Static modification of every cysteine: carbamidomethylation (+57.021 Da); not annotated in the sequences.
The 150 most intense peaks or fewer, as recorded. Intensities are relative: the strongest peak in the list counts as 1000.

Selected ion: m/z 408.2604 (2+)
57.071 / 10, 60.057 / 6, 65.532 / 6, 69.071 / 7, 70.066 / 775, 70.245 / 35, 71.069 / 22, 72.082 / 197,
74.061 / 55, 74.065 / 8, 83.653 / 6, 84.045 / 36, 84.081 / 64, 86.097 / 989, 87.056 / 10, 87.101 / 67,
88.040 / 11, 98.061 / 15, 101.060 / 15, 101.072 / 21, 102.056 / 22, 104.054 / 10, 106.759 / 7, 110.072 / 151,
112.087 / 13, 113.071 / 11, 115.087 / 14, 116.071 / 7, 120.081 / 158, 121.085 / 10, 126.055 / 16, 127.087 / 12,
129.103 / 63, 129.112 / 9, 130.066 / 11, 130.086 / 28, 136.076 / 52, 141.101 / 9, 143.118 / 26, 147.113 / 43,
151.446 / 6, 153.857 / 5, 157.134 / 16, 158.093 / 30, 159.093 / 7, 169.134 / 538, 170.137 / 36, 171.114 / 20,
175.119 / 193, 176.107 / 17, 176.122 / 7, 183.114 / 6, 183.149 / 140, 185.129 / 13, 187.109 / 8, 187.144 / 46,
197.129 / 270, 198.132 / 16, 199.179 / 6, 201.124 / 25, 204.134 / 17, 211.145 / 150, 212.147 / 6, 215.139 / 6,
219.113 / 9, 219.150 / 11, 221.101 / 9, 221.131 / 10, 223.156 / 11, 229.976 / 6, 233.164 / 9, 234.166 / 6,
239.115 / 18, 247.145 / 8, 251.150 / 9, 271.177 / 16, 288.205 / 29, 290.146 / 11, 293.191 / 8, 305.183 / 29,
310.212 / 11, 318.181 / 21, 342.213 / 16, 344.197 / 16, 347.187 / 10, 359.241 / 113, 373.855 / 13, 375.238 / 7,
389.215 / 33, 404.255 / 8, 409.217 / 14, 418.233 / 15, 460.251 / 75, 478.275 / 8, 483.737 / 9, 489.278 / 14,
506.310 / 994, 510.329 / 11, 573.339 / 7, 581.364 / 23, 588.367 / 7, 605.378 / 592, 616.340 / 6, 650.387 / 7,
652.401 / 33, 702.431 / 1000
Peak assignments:
y1 175.119
y2 288.205
y3 359.241
y4 506.310
y5 605.378
y6 702.431
b2 211.145
b3 310.212
y1-NH3 158.093
y2-NH3 271.177
y3-NH3 342.213
y4-NH3 489.278
a2 183.149
AL-CO internal 157.134
PV-CO internal 169.134
AL internal 185.129
PV internal 197.129
FA internal 219.113
VF-CO internal 219.150
VF internal 247.145
VFA internal 318.181
PVF internal 344.197
P immonium 70.066
V immonium 72.082
L/I immonium 86.097
R-NH3 immonium 112.087
F immonium 120.081
P immonium isotope 71.069
L/I immonium isotope 87.101
F immonium isotope 121.085
PV-CO internal isotope 170.137
y1 isotope 176.122
PV internal isotope 198.132
b2 isotope 212.147
Potential peptides:
1. LPVFALR	99%
Monoisotopic mass: 814.5065 Da
Matched intensity: 83%
Bonds covered: 6 of 6
Residues the ladder does not order: none

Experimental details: Taxon: Enterobacter cloacae. Recorded for this sample: strain: ATCC 23355; material: cell lysate; extract: streptavidin enrichment of click-labelled proteins. Enzymatic digestion was performed using trypsin. Acquired on Q Exactive Plus. Peaks come from MaxQuant's processed lists, in which most multiply charged fragments are given as 1+.